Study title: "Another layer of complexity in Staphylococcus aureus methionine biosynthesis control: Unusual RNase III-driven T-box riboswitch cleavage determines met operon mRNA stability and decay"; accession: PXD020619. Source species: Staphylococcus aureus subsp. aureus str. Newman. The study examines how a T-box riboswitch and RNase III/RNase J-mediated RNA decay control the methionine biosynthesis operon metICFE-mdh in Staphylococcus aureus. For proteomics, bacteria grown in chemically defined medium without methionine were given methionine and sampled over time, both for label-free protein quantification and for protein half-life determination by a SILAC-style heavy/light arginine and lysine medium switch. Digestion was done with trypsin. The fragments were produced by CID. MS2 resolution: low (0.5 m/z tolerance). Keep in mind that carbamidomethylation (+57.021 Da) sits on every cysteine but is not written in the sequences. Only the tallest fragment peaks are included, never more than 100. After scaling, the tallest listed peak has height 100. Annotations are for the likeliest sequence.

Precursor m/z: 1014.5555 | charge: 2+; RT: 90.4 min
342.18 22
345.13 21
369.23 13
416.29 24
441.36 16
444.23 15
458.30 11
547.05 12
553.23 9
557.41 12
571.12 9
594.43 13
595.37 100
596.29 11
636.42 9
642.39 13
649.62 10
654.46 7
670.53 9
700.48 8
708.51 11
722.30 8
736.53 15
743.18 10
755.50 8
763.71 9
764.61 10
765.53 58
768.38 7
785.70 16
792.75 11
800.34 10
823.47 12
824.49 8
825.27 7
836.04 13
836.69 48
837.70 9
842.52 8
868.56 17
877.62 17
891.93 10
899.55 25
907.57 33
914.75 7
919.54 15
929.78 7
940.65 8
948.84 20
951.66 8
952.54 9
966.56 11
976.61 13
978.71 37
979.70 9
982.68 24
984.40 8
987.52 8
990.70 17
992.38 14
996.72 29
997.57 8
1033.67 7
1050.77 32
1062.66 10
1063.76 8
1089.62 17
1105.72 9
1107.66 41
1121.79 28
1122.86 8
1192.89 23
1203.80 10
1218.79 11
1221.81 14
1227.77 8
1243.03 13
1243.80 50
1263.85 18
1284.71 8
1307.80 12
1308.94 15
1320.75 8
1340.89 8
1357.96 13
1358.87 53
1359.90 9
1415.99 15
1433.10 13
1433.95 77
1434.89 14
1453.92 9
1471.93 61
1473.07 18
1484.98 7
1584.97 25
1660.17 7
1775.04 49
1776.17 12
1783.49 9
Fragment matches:
  369.23 y3 +DVK[Label:13C(6)15N(2)]
  595.37 y5 +PE
  708.51 y6 +L
  765.53 y7 +G
  836.69 y8 +A
  907.57 y9 +A
  978.71 y10 +A
  1107.66 y11 +E
  1243.80 y12 +K[Label:13C(6)15N(2)]
  1358.87 y13 +D
  1471.93 y14 +L
  736.53 y14^2+
  1584.97 y15 +I
  444.23 b4
  557.41 b5 +I
  670.53 b6 +L
  785.70 b7 +D
  1050.77 b9 +K[Label:13C(6)15N(2)]E
  1121.79 b10 +A
  1192.89 b11 +A
  1263.85 b12 +A
  1320.75 b13 +G
  1433.95 b14 +L
  1660.17 b16 +PE
  1775.04 b17 +D
  1340.89 y13-18
  1453.92 y14-18
  768.38 b7-17
  1033.67 b9-17
  1415.99 b14-18
  416.29 a4
  596.29 y5 M+1
  837.70 y8 M+1
  979.70 y10 M+1
  1122.86 b10 M+1
  1359.90 y13 M+1
  1434.89 b14 M+1
  1473.07 y14 M+1
  1776.17 b17 M+1
Top candidate: MVNVILDK[Label:13C(6)15N(2)]EAAAGLPEDVK[Label:13C(6)15N(2)]
Confidence in the match: 0.99
Modifications: a heavy SILAC label on K8 and a heavy SILAC label on K19
Chemical formula: C76[13C]12H150N18[15N]4O29S
Calculated monoisotopic mass: 2027.0944 Da
Intensity explained: 58%
Bond coverage: 13 of 18
From protein: Uncharacterized protein (NWMN_1746, A0A0H3KHB9)
Species: Staphylococcus aureus
Measured neutral mass: 2027.096 Da